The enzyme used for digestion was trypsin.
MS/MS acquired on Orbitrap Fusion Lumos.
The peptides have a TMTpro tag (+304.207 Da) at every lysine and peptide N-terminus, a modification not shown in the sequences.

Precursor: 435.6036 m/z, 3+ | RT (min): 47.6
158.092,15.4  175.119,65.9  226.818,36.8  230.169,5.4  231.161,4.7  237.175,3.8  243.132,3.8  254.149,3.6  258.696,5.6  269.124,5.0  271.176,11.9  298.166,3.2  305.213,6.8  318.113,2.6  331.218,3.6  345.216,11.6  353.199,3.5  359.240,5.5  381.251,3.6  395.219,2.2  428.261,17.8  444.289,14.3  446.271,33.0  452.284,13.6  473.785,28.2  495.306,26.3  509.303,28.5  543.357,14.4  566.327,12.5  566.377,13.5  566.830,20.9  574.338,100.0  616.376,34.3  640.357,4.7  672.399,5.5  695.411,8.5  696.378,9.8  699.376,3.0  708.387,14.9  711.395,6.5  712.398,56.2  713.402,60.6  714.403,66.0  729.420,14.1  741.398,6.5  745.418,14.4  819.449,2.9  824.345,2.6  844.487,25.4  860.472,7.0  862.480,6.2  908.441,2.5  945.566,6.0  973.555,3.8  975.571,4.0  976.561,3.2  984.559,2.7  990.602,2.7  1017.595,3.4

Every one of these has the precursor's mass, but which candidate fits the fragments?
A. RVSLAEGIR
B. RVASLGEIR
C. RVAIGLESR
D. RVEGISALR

It is D, RVEGISALR. Matched fragment ions of the b and y series: 6 for A, 6 for B, 4 for C and 11 for D.

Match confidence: 99%
Assignments:
y1: 175.12
y6: 616.38
y4: 446.27
b7^2: 509.30
b6^2: 473.79
y8: 844.49
y4-H2O: 428.26
y1-NH3: 158.09
y7: 745.42
b2-NH3: 543.36
b4-NH3: 729.42
y2-NH3: 271.18
b3^2: 345.22
cleaved tag: 305.21
b3-NH3: 672.40
y3: 359.24
b1^2: 231.16
b7: 1017.60